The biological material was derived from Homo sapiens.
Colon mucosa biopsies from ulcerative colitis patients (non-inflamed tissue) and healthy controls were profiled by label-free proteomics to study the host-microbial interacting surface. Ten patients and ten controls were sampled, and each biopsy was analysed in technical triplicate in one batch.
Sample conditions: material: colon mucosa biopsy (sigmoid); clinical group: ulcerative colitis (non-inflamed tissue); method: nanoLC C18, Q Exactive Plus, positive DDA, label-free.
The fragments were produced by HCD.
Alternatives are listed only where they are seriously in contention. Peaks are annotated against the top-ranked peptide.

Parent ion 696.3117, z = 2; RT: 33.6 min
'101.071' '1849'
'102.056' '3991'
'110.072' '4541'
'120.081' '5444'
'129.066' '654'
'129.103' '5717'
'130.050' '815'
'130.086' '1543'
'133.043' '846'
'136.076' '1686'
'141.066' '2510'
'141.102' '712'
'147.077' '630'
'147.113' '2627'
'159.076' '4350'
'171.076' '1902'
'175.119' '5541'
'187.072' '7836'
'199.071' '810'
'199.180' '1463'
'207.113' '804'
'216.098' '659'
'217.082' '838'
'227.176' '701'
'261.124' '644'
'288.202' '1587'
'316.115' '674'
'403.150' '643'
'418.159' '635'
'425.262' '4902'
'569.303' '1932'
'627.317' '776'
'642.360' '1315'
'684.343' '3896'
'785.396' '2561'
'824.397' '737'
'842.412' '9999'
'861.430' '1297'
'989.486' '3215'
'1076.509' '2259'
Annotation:
  102.06 E immonium
  110.07 H immonium
  120.08 F immonium
  159.08 a2
  175.12 y1
  187.07 b2
  199.07 internal-ES-18
  216.10 internal-GTG
  217.08 internal-ES
  288.20 y2
  316.12 b3
  403.15 b4
  425.26 y3
  627.32 y5
  684.34 y6
  785.40 y7
  824.40 y8-18
  842.41 y8
  989.49 y9
  1076.51 y10
Assignment: GEESFGTGSDHIR [leaning] / GEESFGTGSDHLR [doubtful]
Neutral mass: 1390.609 Da